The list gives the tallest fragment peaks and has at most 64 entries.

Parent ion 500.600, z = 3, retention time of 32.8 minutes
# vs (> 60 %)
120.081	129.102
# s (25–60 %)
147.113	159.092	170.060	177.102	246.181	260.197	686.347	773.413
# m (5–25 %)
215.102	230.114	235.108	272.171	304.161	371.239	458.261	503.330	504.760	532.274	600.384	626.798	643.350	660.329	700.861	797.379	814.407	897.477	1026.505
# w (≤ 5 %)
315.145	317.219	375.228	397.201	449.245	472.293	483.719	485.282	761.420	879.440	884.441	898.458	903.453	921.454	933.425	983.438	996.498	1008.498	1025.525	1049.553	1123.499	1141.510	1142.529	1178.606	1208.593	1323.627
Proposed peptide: VDFLQHQEKDIK
Probability: 99%
Modifications: none
Matched intensity: 46%
Bond coverage: 7 of 11
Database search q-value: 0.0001
Protein's organism: Mus musculus
Peak identities: y(1) +K (147.113) | y(2) +I (260.197) | y(3) +D (375.228) | y(7) (897.477) | y(7)++ (449.245) | y(8) +Q (1025.525) | y(10)++ +FL (643.350) | y(11)++ +D (700.861) | b(2) +VD (215.102) | y(1)-H2O (129.102) | y(8)-NH3 (1008.498) | y(8)-NH3++ (504.760) | imm F (120.081)

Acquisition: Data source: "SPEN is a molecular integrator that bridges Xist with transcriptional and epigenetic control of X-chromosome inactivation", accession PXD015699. The sample was obtained from Mus musculus. Sample details: material: nuclear extract; extract: GFP-trap immunoprecipitate. Cleavage enzyme: trypsin. The fragmentation method was HCD, and the measurements were made on Q Exactive HF-X.